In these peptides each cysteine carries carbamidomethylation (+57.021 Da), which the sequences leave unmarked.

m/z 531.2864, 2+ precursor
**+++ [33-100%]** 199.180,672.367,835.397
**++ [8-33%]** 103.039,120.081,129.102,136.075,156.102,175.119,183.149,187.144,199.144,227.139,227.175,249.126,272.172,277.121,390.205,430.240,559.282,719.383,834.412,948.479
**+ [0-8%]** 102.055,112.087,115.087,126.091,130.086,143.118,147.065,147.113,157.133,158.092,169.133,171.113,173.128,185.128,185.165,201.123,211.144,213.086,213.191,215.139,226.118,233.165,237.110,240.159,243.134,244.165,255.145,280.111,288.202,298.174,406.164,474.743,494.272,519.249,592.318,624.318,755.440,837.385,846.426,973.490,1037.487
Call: ILM[Dioxidation]LEGTPR
Conf.: 0.90
Calculated mass: 1060.5587 Da
Precursor mass error: -0.4 ppm
Intensity explained: 58%
Bond coverage: 7 of 8
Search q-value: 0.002
Residues whose order the peaks leave open: G6-T7
What each peak is:
imm E	102.055
imm R-NH3	112.087
y1-NH3+	158.092
y1+	175.119
a2+	199.180
internal LE-CO	215.139
b2+	227.175
internal LE	243.134
internal LM[Dioxidation]-CO	249.126
y2-NH3+	255.145
y2+	272.172
internal LM[Dioxidation]	277.121
b3+	390.205
internal M[Dioxidation]LE	406.164
y4+	430.240
y8++	474.743
internal LM[Dioxidation]LE	519.249
y5+	559.282
y6+	672.367
y7+	835.397
y8+	948.479

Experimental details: The protein sample was treated with trypsin for digestion. The instrument used was Q Exactive HF.